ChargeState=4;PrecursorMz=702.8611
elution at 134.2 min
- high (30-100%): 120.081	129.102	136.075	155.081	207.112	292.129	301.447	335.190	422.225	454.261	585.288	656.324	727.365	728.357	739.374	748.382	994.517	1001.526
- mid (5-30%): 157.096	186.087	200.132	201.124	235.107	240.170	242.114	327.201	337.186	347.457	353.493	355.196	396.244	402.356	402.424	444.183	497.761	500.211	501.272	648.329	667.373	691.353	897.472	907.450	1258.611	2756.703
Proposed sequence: GVPGSIVNVSSMVSHVTYPGLAAYSSTK - 90%
Modified residues: none
Monoisotopic mass: 2807.4164 Da
Mass error: -0.4 ppm
Explained intensity: 54%
Protein's organism: Sus scrofa
Order not shown by the fragments: G1-V2, P3-V16, T17-Y18, G20-L21, S26-K28
Ions assigned:
129.10 → a2+
136.08 → imm Y
155.08 → PG internal
157.10 → b2+
201.12 → SI internal
207.11 → AY-CO internal
235.11 → AY internal
242.11 → PGS internal
327.20 → IVN internal
335.19 → y3+
355.20 → PGSI internal
422.23 → y4+
497.76 → y10++
585.29 → y5+
656.32 → y6+
727.37 → y7+
739.37 → y14-NH3++
897.47 → y9+
994.52 → y10+
1258.61 → y12+

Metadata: The sample was obtained from Sus scrofa domesticus. The digestion used trypsin. The spectra come from Q Exactive HF, and fragmentation was by HCD.